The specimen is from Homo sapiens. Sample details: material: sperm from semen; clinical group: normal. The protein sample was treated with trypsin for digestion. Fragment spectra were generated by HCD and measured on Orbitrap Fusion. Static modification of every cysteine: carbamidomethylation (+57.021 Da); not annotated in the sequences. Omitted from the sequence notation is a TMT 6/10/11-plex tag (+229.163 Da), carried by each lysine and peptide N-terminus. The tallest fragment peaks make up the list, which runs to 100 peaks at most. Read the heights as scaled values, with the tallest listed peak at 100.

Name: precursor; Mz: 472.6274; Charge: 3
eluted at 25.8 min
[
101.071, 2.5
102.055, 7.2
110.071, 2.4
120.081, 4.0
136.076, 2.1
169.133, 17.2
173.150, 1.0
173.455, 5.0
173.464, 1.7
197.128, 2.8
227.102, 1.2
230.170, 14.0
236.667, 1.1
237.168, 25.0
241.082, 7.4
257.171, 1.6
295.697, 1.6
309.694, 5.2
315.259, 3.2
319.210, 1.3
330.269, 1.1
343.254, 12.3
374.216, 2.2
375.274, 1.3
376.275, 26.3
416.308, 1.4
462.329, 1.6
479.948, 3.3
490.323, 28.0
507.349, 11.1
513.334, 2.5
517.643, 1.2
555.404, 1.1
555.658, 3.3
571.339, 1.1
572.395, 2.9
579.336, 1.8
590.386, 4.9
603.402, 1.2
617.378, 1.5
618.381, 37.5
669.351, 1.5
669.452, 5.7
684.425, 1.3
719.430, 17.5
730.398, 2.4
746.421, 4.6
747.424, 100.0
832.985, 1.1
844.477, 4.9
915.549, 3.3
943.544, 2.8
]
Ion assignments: 101.071 [Imm-Q] | 102.055 [Imm-E] | 120.081 [Imm-F] | 169.133 [internal-PV-28] | 197.128 [internal-PV] | 227.102 [internal-EP] | 230.170 [cleaved tag] | 237.168 [y(2)(2+)] | 315.259 [a(1)] | 343.254 [b(1)] | 376.275 [y(1)] | 462.329 [a(2)] | 490.323 [b(2)] | 572.395 [y(3)] | 590.386 [a(3)] | 618.381 [b(3)] | 669.452 [y(4)] | 719.430 [a(4)] | 730.398 [b(4)-17] | 747.424 [b(4)] | 844.477 [b(5)] | 915.549 [a(6)] | 943.544 [b(6)]
First choice: LFQEPVPK - near certain
Mods: only the fixed ones
Molecular formula: C62[13C]8H112N12[15N]2O16
Explained intensity: 82%
Observed mass: 1414.860 Da
Order not shown by the fragments: none